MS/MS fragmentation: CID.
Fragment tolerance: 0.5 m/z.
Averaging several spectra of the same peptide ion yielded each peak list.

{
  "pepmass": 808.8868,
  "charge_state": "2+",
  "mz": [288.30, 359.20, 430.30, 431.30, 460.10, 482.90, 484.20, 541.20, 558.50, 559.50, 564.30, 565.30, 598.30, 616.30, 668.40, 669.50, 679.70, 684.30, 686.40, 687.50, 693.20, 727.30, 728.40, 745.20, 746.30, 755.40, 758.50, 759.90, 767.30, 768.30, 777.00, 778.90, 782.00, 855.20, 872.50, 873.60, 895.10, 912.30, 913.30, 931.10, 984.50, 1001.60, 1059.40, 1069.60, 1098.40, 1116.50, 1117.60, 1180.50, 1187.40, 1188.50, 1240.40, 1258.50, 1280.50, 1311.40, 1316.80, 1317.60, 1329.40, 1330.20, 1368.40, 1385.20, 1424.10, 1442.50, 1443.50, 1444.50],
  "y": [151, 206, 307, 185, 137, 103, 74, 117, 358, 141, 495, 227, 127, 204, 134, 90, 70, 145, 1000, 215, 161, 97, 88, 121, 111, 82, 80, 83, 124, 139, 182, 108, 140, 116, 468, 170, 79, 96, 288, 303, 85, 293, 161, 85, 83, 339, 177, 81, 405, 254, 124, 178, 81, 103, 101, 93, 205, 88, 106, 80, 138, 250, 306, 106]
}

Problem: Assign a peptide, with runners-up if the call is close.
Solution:
  GGWEADESVQQAALR, 0.99

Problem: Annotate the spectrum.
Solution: 288.30 y(2), 359.20 y(3), 430.30 y(4), 484.20 b(5)-NH3, 541.20 y(5)-NH3, 558.50 y(5), 559.50 y(5) iso1, 598.30 b(6)-H2O, 616.30 b(6), 668.40 y(6)-H2O, 686.40 y(6), 687.50 y(6) iso1, 727.30 b(7)-H2O, 745.20 b(7), 872.50 y(8), 873.60 y(8) iso1, 913.30 b(9)-H2O, 931.10 b(9), 984.50 y(9)-NH3, 1001.60 y(9), 1059.40 b(10), 1116.50 y(10), 1117.60 y(10) iso1, 1187.40 y(11) or b(11), 1240.40 b(12)-H2O, 1258.50 b(12), 1311.40 b(13)-H2O, 1316.80 y(12), 1329.40 b(13), 1442.50 b(14)

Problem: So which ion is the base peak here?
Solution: The ion y(6) gives the peak at m/z 686.40; it corresponds to the last 6 residues (QQAALR), charge 1+.

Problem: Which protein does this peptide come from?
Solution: Diphosphoinositol polyphosphate phosphohydrolase aps1 (aps1, Q09790), residues 74 to 88.

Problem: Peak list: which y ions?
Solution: y2, y3, y4, y5, y6, y8, y9, y10 and y12.

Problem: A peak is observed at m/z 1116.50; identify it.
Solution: m/z 1116.50 is identified as y(10), representing the last 10 residues (DESVQQAALR), charge 1+.